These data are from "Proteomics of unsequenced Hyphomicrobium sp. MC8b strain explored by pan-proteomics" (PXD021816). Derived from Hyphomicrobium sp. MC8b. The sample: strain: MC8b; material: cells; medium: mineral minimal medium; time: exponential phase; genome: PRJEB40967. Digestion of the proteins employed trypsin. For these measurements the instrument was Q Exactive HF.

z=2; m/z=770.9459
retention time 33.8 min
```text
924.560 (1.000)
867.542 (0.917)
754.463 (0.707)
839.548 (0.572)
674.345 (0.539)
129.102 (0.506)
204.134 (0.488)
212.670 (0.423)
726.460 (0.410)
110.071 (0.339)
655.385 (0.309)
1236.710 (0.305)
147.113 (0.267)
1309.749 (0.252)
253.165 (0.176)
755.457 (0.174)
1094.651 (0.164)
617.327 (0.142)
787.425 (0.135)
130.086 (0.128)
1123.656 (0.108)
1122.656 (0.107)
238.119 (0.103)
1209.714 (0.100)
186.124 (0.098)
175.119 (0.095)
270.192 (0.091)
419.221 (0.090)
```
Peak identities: [(147.113, "y1"), (204.134, "y2"), (419.221, "y4"), (617.327, "y6"), (674.345, "y7"), (787.425, "y8"), (270.192, "b2"), (655.385, "b6"), (754.463, "b7"), (867.542, "b8"), (924.560, "b9"), (1122.656, "b11"), (1236.710, "b12"), (129.102, "y1-H2O"), (130.086, "y1-NH3"), (186.124, "y2-H2O"), (253.165, "b2-NH3"), (726.460, "a7"), (839.548, "a8"), (1123.656, "b11 M+1")]
Best candidate: IRNVTAVLGPTNTGK (99%)
Elemental formula: C66H117N21O21
Precursor mass error: +2.6 ppm
Matched intensity: 81%
Bonds covered: 9 of 14
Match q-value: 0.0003
Neutral mass: 1539.877 Da
Residues whose order the peaks leave open: I1-R2, N3-A6, P10-T11